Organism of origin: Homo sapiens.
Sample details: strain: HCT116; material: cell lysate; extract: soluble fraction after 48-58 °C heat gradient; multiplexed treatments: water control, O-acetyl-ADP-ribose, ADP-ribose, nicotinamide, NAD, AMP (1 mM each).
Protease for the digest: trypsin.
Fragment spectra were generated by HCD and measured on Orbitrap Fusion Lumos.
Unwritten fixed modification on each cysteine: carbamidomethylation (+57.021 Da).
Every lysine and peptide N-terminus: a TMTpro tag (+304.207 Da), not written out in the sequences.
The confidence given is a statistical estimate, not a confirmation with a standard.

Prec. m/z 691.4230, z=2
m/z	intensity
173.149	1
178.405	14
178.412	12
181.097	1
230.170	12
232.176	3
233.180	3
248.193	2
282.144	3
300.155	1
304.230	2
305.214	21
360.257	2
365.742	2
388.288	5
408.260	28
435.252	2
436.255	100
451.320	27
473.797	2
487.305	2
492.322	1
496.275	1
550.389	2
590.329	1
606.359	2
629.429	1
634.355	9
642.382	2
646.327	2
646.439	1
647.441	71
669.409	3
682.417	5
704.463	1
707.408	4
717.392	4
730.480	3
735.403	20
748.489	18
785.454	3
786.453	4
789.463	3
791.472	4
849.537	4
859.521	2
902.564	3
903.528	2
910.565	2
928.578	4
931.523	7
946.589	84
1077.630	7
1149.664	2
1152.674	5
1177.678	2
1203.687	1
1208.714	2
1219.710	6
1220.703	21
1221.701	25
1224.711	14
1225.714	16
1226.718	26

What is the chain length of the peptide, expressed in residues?
7 residues long.

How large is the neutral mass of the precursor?
1380.831 Da, calculated as (m/z − 1.00728) × 2.

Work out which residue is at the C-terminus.
K, that is, lysine.

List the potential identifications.
MPTTPVK - 0.99

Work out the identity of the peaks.
282.144: int PTT-H2O | 300.155: int PTT | 305.214: cleaved tag | 365.742: y4-H2O^2 | 408.260: a1 | 436.255: b1 | 451.320: y1 | 473.797: y6^2 | 496.275: int PTTPV | 550.389: y2 | 606.359: a3 | 629.429: y3-H2O | 634.355: b3 | 647.441: y3 | 682.417: prec-H2O^2 | 707.408: a4 | 717.392: b4-H2O | 730.480: y4-H2O | 735.403: b4 | 748.489: y4 | 849.537: y5 | 903.528: a6 | 928.578: y6-H2O | 931.523: b6 | 946.589: y6

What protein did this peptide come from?
TBC1 domain family member 22A (TBC1D22A, Q8WUA7), residues 48 to 54.

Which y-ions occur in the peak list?
y1, y2, y3, y4, y5 and y6.

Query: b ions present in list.
b1, b3, b4 and b6.